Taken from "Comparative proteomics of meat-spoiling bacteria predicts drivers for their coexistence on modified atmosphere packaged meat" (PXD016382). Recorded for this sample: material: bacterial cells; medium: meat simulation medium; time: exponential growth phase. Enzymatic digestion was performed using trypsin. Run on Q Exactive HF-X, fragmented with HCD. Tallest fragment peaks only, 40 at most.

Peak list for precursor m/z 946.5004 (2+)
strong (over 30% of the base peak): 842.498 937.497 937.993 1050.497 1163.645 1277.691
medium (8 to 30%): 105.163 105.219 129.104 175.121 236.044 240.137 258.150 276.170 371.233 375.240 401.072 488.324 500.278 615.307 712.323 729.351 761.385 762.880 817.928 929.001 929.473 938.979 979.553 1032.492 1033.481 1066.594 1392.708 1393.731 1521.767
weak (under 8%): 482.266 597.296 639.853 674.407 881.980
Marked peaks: 175.121 -> y1; 240.137 -> b2-H2O; 258.150 -> b2; 276.170 -> y2; 371.233 -> b3; 375.240 -> y3; 482.266 -> b4-H2O; 488.324 -> y4; 500.278 -> b4; 597.296 -> b5-H2O; 615.307 -> b5; 674.407 -> y5; 712.323 -> b6-NH3; 729.351 -> b6; 761.385 -> y13^2+; 817.928 -> y14^2+; 842.498 -> y7; 881.980 -> y15^2+; 937.497 -> p-H2O^2+; 937.993 -> p-NH3^2+; 979.553 -> y8; 1032.492 -> b9-H2O; 1033.481 -> b9-NH3; 1050.497 -> b9; 1066.594 -> y9; 1163.645 -> y10; 1277.691 -> y11; 1392.708 -> y12; 1521.767 -> y13
Peptide: EKIEDNPSHPAWLVTR, probability 99%
Modifications: none
Molecular formula: C84H130N24O26
Theoretical neutral mass: 1890.9588 Da
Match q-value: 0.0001
Measured neutral mass: 1890.986 Da
Order not shown by the fragments: P10-A11